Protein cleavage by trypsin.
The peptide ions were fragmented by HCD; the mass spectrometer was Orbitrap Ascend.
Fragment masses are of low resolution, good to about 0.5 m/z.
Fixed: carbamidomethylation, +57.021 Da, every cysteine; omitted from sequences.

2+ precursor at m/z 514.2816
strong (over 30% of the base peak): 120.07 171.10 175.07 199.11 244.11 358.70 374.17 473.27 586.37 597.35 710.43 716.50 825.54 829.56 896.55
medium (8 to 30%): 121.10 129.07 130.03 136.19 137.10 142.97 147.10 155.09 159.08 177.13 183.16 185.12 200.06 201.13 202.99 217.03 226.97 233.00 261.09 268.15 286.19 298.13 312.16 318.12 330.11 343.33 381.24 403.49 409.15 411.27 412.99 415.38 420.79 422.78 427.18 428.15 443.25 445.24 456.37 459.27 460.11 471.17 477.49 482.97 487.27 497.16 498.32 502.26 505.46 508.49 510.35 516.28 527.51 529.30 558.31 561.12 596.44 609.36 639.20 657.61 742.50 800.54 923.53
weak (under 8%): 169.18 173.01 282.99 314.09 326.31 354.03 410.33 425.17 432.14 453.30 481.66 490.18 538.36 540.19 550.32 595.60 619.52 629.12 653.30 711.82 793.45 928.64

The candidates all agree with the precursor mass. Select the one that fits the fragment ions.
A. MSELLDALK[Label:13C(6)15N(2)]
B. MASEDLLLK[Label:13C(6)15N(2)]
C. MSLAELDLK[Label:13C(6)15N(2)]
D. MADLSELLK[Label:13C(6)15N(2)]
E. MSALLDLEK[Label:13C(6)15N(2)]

Option D. In terms of matched b and y ions, the counts are 3 for A, 8 for B, 4 for C, 11 for D and 4 for E.

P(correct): 99%
Fragment matches:
mz,ion
137.10,y1-H2O
155.09,y1
175.07,a2
185.12,b2-H2O
202.99,b2
268.15,y2
318.12,b3
381.24,y3
490.18,a5
505.46,precursor-H2O 2+
510.35,y4
597.35,y5
710.43,y6
825.54,y7
896.55,y8